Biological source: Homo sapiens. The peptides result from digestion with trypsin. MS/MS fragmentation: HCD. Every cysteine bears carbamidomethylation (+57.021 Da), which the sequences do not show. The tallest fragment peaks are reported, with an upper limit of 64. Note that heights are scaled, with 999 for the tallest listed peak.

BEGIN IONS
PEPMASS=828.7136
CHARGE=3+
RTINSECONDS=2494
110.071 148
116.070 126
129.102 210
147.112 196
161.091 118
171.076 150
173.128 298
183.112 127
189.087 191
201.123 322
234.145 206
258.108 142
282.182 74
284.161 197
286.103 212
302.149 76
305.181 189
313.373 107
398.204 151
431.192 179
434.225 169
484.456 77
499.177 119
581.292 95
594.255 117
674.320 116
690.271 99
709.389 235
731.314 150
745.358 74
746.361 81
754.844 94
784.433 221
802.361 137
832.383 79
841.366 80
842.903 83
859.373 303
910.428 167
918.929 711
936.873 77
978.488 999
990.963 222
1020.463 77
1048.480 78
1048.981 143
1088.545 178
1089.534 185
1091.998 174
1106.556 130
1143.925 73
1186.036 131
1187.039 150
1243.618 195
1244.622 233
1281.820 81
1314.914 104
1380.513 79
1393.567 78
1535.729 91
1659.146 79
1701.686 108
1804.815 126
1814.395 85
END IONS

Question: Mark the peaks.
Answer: 110.071: imm(H), 129.102: y1-H2O+, 147.112: y1+, 161.091: internal ST-CO, 171.076: internal ST-H2O, 173.128: a2+, 183.112: b2-H2O+, 189.087: internal ST, 201.123: b2+, 234.145: y2+, 284.161: b3-H2O+, 302.149: internal PGF, 305.181: y3+, 398.204: internal PGDK, 431.192: internal PGFE, 434.225: y4+, 581.292: y5+, 594.255: internal PGFEY, 674.320: internal PGDKFE, 709.389: y6+, 731.314: internal PGFEYH, 802.361: b9+, 910.428: y16-NH3++, 918.929: y16++, 978.488: y9+, 990.963: y18++, 1048.480: y19++, 1048.981: y19++ 13C, 1088.545: y10-H2O+, 1089.534: y10-NH3+, 1091.998: y20++, 1106.556: y10+, 1186.036: y22++, 1243.618: y11+, 1244.622: y11+ 13C, 1535.729: y13+

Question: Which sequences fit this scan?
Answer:
- ISTSN(deam)GSPGFEYHQPGDKFEASK - very strong

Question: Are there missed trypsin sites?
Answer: Missed cleavage count: 1; located after K18.

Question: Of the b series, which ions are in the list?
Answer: b2 and b9.

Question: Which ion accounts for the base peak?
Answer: Peak m/z 978.488 -> y9+: the last 9 residues (PGDKFEASK), charge 1+.

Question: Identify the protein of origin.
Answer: Kalirin (KALRN, O60229), residues 2291 to 2313.